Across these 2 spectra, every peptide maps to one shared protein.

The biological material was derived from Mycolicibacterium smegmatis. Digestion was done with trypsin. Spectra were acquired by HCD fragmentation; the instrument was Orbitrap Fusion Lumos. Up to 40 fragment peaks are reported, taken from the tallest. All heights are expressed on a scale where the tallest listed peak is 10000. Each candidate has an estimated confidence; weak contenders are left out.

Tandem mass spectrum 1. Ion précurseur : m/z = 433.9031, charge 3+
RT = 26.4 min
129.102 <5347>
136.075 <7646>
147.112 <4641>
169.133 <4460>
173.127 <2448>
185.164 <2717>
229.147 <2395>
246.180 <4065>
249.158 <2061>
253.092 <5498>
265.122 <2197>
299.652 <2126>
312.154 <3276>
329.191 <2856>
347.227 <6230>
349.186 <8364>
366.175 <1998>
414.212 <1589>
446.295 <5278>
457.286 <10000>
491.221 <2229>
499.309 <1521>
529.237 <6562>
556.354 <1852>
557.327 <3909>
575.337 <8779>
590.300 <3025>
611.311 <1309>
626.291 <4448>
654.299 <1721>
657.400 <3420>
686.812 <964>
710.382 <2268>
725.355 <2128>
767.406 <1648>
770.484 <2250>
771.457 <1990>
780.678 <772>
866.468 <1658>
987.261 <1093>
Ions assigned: 147.112 = y1 | 246.180 = y2 | 347.227 = y3 | 446.295 = y4 | 575.337 = y5 | 771.457 = y7 | 414.212 = b3 | 529.237 = b4 | 265.122 = b4++ | 626.291 = b5 | 725.355 = b6 | 129.102 = y1-H2O | 557.327 = y5-H2O | 329.191 = y6-NH3++ | 249.158 = a2 | 253.092 = internal HD | 312.154 = internal DPV | 366.175 = internal LHD | 136.075 = immonium Y
Match: YLHDPVEVTVK
How sure: 99%
Looks chimeric with: VGVGGDKGPVVLTVPGRK (4+, m/z 434.51): 457.286 = y4 | 556.354 = y5 | 657.400 = y6 | 767.406 = b9 | 770.484 = y7 | 866.468 = b10

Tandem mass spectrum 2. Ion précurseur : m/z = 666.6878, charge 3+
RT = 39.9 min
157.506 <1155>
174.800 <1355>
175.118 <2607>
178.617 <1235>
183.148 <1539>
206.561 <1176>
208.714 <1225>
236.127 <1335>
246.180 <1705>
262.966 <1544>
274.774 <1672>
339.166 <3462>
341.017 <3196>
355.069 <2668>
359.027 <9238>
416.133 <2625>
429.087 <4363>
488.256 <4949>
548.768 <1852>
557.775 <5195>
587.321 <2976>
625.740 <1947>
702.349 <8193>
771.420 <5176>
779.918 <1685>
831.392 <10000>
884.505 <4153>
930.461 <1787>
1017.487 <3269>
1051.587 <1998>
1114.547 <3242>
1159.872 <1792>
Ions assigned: 175.118 = y1 | 488.256 = y4 | 587.321 = y5 | 702.349 = y6 | 831.392 = y7 | 930.461 = y8 | 1017.487 = y9 | 1114.547 = y10 | 557.775 = y10++ | 771.420 = b7 | 884.505 = b8 | 548.768 = y10-H2O++
Match: SKLIEAELPSVEDVNAQR
How sure: 99%

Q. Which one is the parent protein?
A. ATP-dependent RNA helicase DeaD (deaD, A0R2A4).

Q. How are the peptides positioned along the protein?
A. YLHDPVEVTVK (216-226), SKLIEAELPSVEDVNAQR (381-398).

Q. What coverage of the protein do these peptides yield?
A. In residues: 29 of 581, or 5%.